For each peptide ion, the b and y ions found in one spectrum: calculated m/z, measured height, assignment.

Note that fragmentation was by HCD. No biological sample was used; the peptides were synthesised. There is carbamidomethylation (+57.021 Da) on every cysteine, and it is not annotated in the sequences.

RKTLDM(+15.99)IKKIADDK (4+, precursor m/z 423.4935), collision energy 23
147.113 <17> y1,
250.171 <3> b4++,
262.140 <44> y2,
281.148 <2> y5++,
285.203 <2> b2,
307.685 <6> b5++,
334.864 <1> b8+++,
345.195 <7> y6++,
359.871 <2> y9+++,
377.167 <3> y3,
377.562 <21> b9+++,
381.202 <1> b6++,
409.243 <7> y7++,
415.257 <16> b10+++,
437.744 <2> b7++,
438.936 <5> b11+++,
448.204 <13> y4,
469.590 <2> y12+++,
477.278 <100> b12+++,
501.792 <6> b8++,
512.289 <3> y13+++,
515.620 <26> b13+++,
539.302 <7> y9++,
561.288 <10> y5,
565.839 <5> b9++,
596.816 <3> y10++,
614.362 <2> b5,
689.383 <3> y6,
874.482 <1> b7

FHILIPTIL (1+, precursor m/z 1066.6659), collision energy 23
285.135 <4> b2,
398.219 <6> b3,
443.286 <7> y4,
511.303 <24> b4,
556.370 <3> y5,
624.387 <100> b5,
669.455 <2> y6,
721.440 <1> b6,
782.539 <1> y7,
822.487 <3> b7,
935.571 <19> b8

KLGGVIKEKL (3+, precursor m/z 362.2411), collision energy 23
132.102 <11> y1,
242.186 <4> b2,
259.171 <9> y4++,
260.197 <8> y2,
299.208 <6> b3,
315.713 <11> y5++,
356.229 <9> b4,
365.247 <2> y6++,
389.239 <13> y3,
393.758 <8> y7++,
413.263 <7> b8++,
422.269 <60> y8++,
455.298 <29> b5,
477.311 <17> b9++,
478.811 <100> y9++,
517.334 <44> y4,
568.382 <6> b6,
630.419 <18> y5,
729.487 <2> y6,
786.508 <5> y7,
825.519 <8> b8,
843.530 <19> y8

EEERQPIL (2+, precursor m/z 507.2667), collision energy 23
132.102 <60> y1,
245.186 <7> y2,
259.092 <12> b2,
336.651 <29> b5++,
342.239 <40> y3,
385.177 <81> b6++,
441.719 <64> b7++,
544.236 <10> b4,
626.398 <12> y5,
672.295 <100> b5,
755.441 <36> y6,
882.432 <48> b7

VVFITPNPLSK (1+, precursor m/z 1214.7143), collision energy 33
147.113 <2> y1,
199.144 <9> b2,
234.145 <7> y2,
346.213 <20> b3,
444.282 <56> y4,
459.297 <7> b4,
558.325 <5> y5,
560.344 <9> b5,
655.377 <100> y6,
756.425 <22> y7,
869.509 <8> y8,
1016.578 <10> y9

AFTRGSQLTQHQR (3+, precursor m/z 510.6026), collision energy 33
175.119 <29> y1,
219.113 <13> b2,
220.622 <19> y3++,
284.651 <4> y4++,
303.178 <29> y2,
310.661 <1> b6++,
335.175 <22> y5++,
374.690 <10> b7++,
391.717 <8> y6++,
431.233 <4> b8++,
440.236 <76> y3,
476.262 <4> b4,
481.756 <12> b9++,
499.262 <9> y8++,
527.773 <4> y9++,
533.283 <5> b5,
568.295 <77> y4,
605.824 <5> y10++,
614.315 <5> b11++,
620.315 <18> b6,
656.347 <59> y11++,
669.343 <93> y5,
729.882 <28> y12++,
748.374 <100> b7,
782.427 <21> y6,
861.458 <28> b8,
962.505 <10> b9,
1090.564 <9> b10

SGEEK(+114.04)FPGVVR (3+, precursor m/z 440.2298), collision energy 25
145.061 <6> b2,
175.119 <3> y1,
264.169 <66> y5++,
274.103 <7> b3,
274.187 <4> y2,
323.146 <3> b5++,
337.703 <2> y6++,
373.256 <5> y3,
396.680 <3> b6++,
403.146 <6> b4,
430.277 <35> y4,
458.772 <2> y7++,
523.293 <1> y8++,
527.330 <100> y5,
587.814 <1> y9++,
616.325 <1> y10++,
645.284 <15> b5,
674.398 <6> y6,
792.352 <18> b6

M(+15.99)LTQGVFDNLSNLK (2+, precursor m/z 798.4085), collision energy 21
147.113 <15> y1,
260.197 <14> y2,
261.127 <98> b2,
362.174 <49> b3,
374.240 <16> y3,
461.272 <32> y4,
490.233 <34> b4,
547.254 <17> b5,
574.356 <9> y5,
617.825 <8> y11++,
646.323 <47> b6,
668.349 <50> y12++,
688.399 <19> y6,
724.891 <3> y13++,
793.391 <13> b7,
803.426 <36> y7,
908.418 <8> b8,
950.494 <100> y8,
1022.461 <2> b9,
1049.563 <19> y9,
1106.584 <79> y10,
1135.545 <10> b10,
1222.577 <3> b11,
1234.643 <42> y11,
1335.690 <51> y12,
1448.774 <2> y13,
1449.704 <8> b13

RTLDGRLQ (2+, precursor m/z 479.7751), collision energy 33
147.076 <26> y1,
260.160 <12> y2,
350.198 <50> b6++,
371.240 <11> b3,
406.741 <19> b7++,
473.283 <100> y4,
486.267 <77> b4,
543.289 <11> b5,
588.310 <12> y5,
701.394 <20> y6,
802.442 <30> y7

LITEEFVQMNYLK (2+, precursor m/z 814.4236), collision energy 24
147.113 <14> y1,
227.175 <47> b2,
260.197 <11> y2,
328.223 <13> b3,
423.260 <14> y3,
457.266 <9> b4,
521.773 <2> y8++,
537.303 <23> y4,
586.308 <13> b5,
668.344 <34> y5,
701.340 <24> y11++,
733.377 <15> b6,
757.882 <4> y12++,
796.402 <63> y6,
832.445 <8> b7,
895.471 <51> y7,
960.504 <3> b8,
1042.539 <58> y8,
1091.544 <4> b9,
1171.582 <44> y9,
1205.587 <2> b10,
1300.624 <25> y10,
1368.650 <5> b11,
1401.672 <100> y11,
1514.756 <2> y12

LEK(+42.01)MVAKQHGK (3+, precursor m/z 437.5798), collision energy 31
147.113 <8> y1,
204.134 <34> y2,
243.134 <18> b2,
299.177 <4> y5++,
334.696 <9> y6++,
341.193 <36> y3,
384.230 <10> y7++,
413.239 <24> b3,
449.750 <22> y8++,
469.252 <20> y4,
534.803 <100> y9++,
544.280 <7> b4,
582.813 <1> b10++,
597.347 <27> y5,
599.324 <84> y10++,
643.348 <2> b5,
668.384 <60> y6,
767.452 <45> y7,
898.493 <37> y8

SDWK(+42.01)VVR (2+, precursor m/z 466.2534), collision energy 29
175.119 <29> y1,
203.066 <21> b2,
272.184 <2> y4++,
274.187 <27> y2,
365.224 <55> y5++,
373.256 <64> y3,
389.146 <5> b3,
422.737 <3> y6++,
543.361 <100> y4,
559.251 <7> b4,
658.320 <2> b5,
729.441 <74> y5,
844.468 <8> y6